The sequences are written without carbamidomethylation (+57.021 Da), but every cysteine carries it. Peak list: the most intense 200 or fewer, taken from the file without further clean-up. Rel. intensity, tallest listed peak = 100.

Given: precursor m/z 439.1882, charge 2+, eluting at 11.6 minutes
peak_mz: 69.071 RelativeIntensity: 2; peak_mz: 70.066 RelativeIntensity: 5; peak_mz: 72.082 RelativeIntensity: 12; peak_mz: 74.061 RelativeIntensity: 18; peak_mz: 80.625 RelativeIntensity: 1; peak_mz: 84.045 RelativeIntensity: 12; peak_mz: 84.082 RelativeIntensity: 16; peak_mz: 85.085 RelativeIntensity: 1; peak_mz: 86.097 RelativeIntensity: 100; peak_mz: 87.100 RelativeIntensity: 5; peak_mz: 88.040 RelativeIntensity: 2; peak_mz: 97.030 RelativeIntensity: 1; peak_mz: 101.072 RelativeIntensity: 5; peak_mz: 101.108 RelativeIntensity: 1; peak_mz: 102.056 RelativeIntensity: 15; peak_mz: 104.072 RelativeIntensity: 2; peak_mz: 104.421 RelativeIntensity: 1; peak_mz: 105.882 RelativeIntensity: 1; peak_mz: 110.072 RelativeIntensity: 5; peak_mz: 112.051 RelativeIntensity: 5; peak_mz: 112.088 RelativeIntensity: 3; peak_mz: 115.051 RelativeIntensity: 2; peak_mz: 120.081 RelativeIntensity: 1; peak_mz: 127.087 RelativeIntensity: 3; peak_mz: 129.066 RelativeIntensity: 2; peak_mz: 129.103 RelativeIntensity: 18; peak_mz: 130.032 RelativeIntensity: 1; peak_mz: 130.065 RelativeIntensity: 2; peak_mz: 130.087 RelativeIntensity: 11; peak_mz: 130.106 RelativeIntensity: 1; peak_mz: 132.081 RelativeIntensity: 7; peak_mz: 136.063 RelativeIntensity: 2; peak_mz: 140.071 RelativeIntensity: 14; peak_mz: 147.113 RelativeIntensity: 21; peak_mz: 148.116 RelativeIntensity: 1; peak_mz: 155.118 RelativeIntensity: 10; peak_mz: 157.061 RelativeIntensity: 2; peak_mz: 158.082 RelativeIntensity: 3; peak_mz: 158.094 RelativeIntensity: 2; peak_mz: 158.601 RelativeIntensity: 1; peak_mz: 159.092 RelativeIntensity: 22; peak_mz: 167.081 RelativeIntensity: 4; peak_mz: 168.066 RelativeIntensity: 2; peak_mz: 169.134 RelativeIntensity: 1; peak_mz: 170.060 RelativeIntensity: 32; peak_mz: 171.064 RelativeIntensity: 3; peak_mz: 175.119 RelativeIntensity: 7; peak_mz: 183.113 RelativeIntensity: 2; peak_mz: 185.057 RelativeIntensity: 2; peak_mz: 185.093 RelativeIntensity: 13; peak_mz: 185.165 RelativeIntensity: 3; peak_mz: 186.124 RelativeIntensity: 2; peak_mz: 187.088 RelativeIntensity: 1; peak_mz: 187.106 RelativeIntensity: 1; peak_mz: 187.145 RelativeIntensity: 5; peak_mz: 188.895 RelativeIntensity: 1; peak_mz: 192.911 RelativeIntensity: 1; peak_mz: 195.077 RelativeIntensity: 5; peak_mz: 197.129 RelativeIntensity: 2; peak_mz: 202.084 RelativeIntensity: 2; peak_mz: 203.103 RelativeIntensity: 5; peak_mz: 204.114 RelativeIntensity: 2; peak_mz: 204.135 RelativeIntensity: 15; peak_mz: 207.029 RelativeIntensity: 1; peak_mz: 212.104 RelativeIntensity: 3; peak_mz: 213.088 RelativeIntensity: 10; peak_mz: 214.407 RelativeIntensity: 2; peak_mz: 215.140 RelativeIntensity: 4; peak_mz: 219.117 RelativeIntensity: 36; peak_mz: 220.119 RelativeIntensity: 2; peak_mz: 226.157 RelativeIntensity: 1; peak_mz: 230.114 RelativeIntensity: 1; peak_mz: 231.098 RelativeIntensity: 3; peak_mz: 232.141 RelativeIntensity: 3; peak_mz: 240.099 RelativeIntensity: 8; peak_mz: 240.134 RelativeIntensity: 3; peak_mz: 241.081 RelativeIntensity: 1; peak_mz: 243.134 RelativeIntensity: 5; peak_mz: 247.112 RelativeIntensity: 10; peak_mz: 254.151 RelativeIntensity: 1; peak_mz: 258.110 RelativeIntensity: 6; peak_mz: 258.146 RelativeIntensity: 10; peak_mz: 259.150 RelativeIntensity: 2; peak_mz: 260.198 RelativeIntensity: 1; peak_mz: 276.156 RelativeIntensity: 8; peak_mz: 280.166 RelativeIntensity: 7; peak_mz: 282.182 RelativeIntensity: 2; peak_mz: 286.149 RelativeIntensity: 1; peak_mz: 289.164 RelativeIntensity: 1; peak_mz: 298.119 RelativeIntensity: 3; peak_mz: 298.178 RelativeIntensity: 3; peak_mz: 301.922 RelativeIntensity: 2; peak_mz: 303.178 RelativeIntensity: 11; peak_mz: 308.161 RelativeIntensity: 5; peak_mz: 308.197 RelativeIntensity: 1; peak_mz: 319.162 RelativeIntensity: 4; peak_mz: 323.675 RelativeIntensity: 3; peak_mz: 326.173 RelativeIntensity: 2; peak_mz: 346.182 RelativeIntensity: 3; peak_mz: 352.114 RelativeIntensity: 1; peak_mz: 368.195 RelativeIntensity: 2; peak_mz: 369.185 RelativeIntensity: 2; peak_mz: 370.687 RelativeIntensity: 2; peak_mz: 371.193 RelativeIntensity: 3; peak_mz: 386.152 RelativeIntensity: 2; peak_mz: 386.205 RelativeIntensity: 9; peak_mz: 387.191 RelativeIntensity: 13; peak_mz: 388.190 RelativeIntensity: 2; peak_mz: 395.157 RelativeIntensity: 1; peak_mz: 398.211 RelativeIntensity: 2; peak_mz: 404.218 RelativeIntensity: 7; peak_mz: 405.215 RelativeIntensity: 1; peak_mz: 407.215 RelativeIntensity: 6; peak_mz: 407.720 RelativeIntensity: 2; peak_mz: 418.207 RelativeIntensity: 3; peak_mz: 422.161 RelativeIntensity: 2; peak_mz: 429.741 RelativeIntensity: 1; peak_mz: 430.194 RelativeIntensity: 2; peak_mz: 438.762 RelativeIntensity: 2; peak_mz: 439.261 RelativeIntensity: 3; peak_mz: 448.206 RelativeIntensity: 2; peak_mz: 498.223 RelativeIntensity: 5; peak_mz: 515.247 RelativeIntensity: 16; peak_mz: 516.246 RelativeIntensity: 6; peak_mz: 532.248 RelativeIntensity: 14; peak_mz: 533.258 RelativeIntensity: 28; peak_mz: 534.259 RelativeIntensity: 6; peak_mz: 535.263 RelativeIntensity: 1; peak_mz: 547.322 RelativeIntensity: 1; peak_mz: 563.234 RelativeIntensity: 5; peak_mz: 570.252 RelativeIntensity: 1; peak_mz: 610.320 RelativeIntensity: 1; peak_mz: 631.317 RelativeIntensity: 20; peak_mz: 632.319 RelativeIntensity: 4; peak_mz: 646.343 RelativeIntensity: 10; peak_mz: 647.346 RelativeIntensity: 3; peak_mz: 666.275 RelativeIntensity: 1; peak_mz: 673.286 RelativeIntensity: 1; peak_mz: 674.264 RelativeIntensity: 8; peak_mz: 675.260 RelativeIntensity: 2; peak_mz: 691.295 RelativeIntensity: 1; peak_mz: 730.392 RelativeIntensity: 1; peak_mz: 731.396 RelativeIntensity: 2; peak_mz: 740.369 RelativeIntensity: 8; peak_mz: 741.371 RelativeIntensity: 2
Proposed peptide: WQDEDGK
Reliability: high
Molecular formula: C37H52N10O15; Monoisotopic mass: 876.3614 Da; Mass error: +0.6 ppm; Bonds covered: 6 of 6; From protein: Large ribosomal subunit protein uL3 (RPL3, P39023); Location: 137-143; Protein's organism: Homo sapiens; Precursor neutral mass: 876.362 Da; Order not shown by the fragments: none
Interpreted peaks: imm(W) (159.092) | y1 (147.113) | y1-H2O (129.103) | imm(K-NH3) (84.082) | y2 (204.135) | imm(E) (102.056) | imm(E-H2O) (84.045) | y1-NH3 (130.087) | y6-NH3 (674.264) | y5 (563.234) | imm(Q) (101.072) | y3 (319.162) | b2-NH3 (298.119) | y2-H2O (186.124) | y4-H2O (430.194) | y4 (448.206) | imm(D) (88.040) | y6 (691.295) | imm(K-NH3) isotope (85.085) | y2-NH3 (187.106) | y6-H2O (673.286) | y1 isotope (148.116) | imm(K) (101.108)

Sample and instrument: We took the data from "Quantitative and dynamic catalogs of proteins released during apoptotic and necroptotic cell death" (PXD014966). The sample was taken from Homo sapiens. The sample: time: 1 h; method: label-free. The protein sample was treated with trypsin for digestion. The data were collected using HCD fragmentation.